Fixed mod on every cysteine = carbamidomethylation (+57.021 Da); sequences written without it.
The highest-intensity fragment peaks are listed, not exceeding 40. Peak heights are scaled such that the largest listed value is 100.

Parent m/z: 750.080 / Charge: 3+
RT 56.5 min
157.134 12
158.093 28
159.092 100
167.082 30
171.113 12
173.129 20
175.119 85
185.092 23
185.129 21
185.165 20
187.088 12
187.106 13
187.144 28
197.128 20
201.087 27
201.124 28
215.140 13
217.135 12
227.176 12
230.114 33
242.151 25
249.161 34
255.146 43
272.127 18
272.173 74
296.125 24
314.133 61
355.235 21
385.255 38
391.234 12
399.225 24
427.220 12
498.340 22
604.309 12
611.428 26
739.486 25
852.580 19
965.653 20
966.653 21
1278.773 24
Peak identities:
m/z 175.119: y1
m/z 272.173: y2
m/z 385.255: y3
m/z 498.340: y4
m/z 611.428: y5
m/z 739.486: y6
m/z 852.580: y7
m/z 965.653: y8
m/z 1278.773: y11
m/z 230.114: b2
m/z 158.093: y1-NH3
m/z 255.146: y2-NH3
m/z 167.082: internal PS-H2O
m/z 185.092: internal PS
m/z 187.106: internal SV
m/z 197.128: internal VP
m/z 201.087: internal AE
m/z 227.176: internal LL
m/z 242.151: internal LQ
m/z 272.127: internal AEA
m/z 296.125: internal PTD-H2O
m/z 314.133: internal PTD
m/z 355.235: internal LLQ
m/z 427.220: internal PTDL
m/z 159.092: Imm-W
m/z 966.653: y8+i
What it could be:
#1 TQAEAWPSVPTDLLQLLLPR, 0.99
Calculated mass: 2247.2263 Da; Explained intensity: 76%; Cleavages seen: 10 of 19; Protein match: Galectin-3-binding protein (LGALS3BP, Q08380); Protein positions: 291-310; Species: Homo sapiens; Measured neutral mass: 2247.218 Da; Order taken from the database: T1-Q2, A3-V9, P10-D12

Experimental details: Origin (species): Homo sapiens. Which fragmentation method? HCD.